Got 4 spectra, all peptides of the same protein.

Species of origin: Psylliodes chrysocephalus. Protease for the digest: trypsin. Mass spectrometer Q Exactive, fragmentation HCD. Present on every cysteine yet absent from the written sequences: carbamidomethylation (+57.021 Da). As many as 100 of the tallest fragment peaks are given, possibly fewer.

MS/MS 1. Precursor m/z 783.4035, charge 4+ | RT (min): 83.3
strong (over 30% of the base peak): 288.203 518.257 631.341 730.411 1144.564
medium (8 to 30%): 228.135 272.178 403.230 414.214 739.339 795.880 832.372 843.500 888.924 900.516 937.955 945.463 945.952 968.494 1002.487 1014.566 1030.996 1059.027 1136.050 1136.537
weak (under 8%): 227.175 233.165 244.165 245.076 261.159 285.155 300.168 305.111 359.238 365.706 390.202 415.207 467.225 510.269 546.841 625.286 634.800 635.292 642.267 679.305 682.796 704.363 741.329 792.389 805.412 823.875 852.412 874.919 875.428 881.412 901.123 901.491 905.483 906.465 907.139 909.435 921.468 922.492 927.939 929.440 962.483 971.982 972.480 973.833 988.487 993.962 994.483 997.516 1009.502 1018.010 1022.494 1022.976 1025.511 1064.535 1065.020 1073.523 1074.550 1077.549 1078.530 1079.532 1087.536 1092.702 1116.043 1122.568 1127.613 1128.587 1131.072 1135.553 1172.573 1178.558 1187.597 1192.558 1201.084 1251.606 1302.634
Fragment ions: y2 at 288.203, y3 at 403.230, y4 at 518.257, y5 at 631.341, y6 at 730.411, y6(2+) at 365.706, y7 at 843.500, y8 at 900.516, y9 at 1014.566, y17(2+) at 1018.010, y18(2+) at 1074.550, y23(3+) at 906.465, y24(3+) at 968.494, b2 at 228.135, b3 at 414.214, b15(2+) at 945.952, b16(2+) at 1002.487, b17(2+) at 1059.027, b18(2+) at 1116.043, b19(2+) at 1144.564, b20(2+) at 1201.084, y9-NH3 at 997.516, y17-NH3(2+) at 1009.502, y19-NH3(2+) at 1122.568, b4-NH3 at 510.269, b6-NH3 at 739.339, b7-H2O at 852.412, b16-NH3(2+) at 993.962, b19-H2O(2+) at 1135.553, b19-NH3(2+) at 1136.050, int(LL) at 227.175, int(ED) at 245.076, int(LNG) at 285.155
Shortlist:
#1 NLWLDNNLLHEFHEDLLNGIVIDDLR, near certain
Likely also present: HSEIPDITDEMMDLLIESEK, charge 3, m/z 782.37; its peaks: b4 at 467.225, b6 at 679.305, b7 at 792.389, y9 at 1077.549

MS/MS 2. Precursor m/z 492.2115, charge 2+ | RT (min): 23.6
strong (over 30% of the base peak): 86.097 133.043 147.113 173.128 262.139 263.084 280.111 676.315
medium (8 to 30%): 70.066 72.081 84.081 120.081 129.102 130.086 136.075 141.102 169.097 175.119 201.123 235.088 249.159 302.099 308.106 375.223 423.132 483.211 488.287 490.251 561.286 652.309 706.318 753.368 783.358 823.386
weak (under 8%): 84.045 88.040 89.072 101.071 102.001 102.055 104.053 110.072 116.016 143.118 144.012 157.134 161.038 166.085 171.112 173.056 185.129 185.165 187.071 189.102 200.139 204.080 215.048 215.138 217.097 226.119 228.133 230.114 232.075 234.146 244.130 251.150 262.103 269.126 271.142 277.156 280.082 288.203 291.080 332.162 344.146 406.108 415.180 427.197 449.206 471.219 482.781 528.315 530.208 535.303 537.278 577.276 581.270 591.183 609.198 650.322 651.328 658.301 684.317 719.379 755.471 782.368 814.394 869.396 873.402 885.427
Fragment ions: y1 at 147.113, y2 at 262.139, y3 at 375.223, y4 at 490.251, y5 at 561.286, y6 at 676.315, y7 at 823.386, b2 at 308.106, b3 at 423.132, b5 at 609.198, y1-H2O at 129.102, y1-NH3 at 130.086, y2-H2O at 244.130, y6-H2O at 658.301, b5-H2O at 591.183, a1 at 133.043, a2 at 280.111, int(DA) at 187.071, int(DAD) at 302.099, int(DLD) at 344.146, int(DADL) at 415.180, imm. K-NH3 at 84.081, imm. L/I at 86.097, imm. D at 88.040, imm. F at 120.081
Shortlist:
#1 CFDADLDK, near certain

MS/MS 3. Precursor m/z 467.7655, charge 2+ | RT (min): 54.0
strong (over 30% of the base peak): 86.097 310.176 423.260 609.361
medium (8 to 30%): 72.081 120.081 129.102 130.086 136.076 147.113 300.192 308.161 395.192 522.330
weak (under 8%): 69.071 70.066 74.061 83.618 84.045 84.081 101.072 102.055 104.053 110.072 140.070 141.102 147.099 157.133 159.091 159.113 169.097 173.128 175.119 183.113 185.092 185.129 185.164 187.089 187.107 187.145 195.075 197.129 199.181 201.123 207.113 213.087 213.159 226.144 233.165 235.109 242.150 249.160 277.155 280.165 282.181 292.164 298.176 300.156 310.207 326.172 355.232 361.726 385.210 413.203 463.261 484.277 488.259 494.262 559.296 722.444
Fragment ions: y1 at 147.113, y2 at 310.176, y3 at 423.260, y4 at 522.330, y5 at 609.361, y6 at 722.444, y6(2+) at 361.726, b2 at 213.087, b3 at 326.172, b4 at 413.203, y1-H2O at 129.102, y1-NH3 at 130.086, y2-H2O at 292.164, b2-H2O at 195.075, b3-H2O at 308.161, b4-H2O at 395.192, b5-H2O at 494.262, a1 at 84.045, a2 at 185.092, a3 at 298.176, a4 at 385.210, int(SV-CO) at 159.113, int(SV-H2O) at 169.097, int(IS-CO) at 173.128, int(IS-H2O) at 183.113, int(VL-CO) at 185.164, int(SV) at 187.107, int(IS) at 201.123, int(VL) at 213.159, int(LY-CO) at 249.160, int(LY) at 277.155, int(ISV-H2O) at 282.181, int(ISV) at 300.192, imm. V at 72.081, imm. T at 74.061, imm. K-NH3 at 84.081, imm. L/I at 86.097, imm. Q at 101.072, imm. Y at 136.076
Shortlist:
#1 (pyro)-QTISVLYK, near certain

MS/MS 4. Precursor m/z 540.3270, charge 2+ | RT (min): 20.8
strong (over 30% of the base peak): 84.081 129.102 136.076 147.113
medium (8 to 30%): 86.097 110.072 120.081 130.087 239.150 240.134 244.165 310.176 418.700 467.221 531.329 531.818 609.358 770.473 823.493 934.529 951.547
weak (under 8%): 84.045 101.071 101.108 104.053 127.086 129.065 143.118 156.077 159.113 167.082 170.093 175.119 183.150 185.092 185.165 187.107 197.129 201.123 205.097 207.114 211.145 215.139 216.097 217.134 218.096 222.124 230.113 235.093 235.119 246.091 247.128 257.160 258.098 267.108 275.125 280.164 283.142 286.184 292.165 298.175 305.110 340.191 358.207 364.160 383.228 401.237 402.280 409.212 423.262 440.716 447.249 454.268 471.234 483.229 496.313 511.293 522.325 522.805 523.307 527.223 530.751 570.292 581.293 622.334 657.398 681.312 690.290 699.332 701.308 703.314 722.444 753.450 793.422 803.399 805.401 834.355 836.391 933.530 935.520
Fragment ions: y1 at 147.113, y2 at 310.176, y3 at 423.262, y4 at 522.325, y5 at 609.358, y6 at 722.444, y7 at 823.493, y8 at 951.547, b2 at 257.160, b3 at 358.207, b6 at 657.398, b7 at 770.473, b8 at 933.530, y1-H2O at 129.102, y1-NH3 at 130.087, y2-H2O at 292.165, y8-NH3 at 934.529, b2-H2O at 239.150, b2-NH3 at 240.134, b4-NH3 at 454.268, b7-NH3 at 753.450, a1 at 101.108, parent-H2O(2+) at 531.329, parent-NH3(2+) at 531.818, int(SV-CO) at 159.113, int(SV) at 187.107, int(TI-H2O) at 197.129, int(IS) at 201.123, int(TI) at 215.139, int(QT) at 230.113, int(TISV) at 401.237, imm. Q-NH3 at 84.045, imm. K-NH3 at 84.081, imm. L/I at 86.097, imm. Q at 101.071, imm. Y at 136.076
Shortlist:
#1 KQTISVLYK, near certain

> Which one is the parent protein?
Uncharacterized protein (PSYICH_LOCUS15750, A0A9P0GN27).

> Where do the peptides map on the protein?
KQTISVLYK (65-73), QTISVLYK (66-73), NLWLDNNLLHEFHEDLLNGIVIDDLR (236-261), CFDADLDK (269-276).

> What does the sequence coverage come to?
Covered: 43 of 356 residues = 12%.